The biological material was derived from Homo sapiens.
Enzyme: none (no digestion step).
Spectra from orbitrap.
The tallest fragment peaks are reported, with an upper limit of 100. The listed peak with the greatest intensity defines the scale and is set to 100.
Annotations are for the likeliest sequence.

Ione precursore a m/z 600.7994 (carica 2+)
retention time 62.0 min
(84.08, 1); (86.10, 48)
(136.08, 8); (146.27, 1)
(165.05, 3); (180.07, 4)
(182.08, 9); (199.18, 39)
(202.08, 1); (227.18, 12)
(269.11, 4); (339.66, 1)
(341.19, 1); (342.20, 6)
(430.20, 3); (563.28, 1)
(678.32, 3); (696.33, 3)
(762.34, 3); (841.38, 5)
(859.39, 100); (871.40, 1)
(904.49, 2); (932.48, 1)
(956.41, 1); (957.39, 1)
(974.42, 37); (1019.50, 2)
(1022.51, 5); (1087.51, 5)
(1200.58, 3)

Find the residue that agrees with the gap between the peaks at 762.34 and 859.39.
The gap equals 97.05 and corresponds to proline (P), which has a residue mass of 97.05.

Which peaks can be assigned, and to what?
- 182.08: y1 +Y
- 269.11: y2 +S
- 762.34: y6
- 859.39: y7 +P
- 430.20: y7++
- 974.42: y8 +D
- 1087.51: y9 +L
- 227.18: b2 +LL
- 342.20: b3 +D
- 932.48: b8
- 841.38: y7-H2O
- 956.41: y8-H2O
- 957.39: y8-NH3
- 199.18: a2
- 904.49: a8
- 1200.58: precursor
- 341.19: PSR internal
- 678.32: PSRSYS internal
- 86.10: L/I immonium
- 136.08: Y immonium

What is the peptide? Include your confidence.
LLDPSRSYSY
Est. probability: 99%

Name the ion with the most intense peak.
m/z 859.39 is assigned as y7, that is, the last 7 residues (PSRSYSY), charge 1+.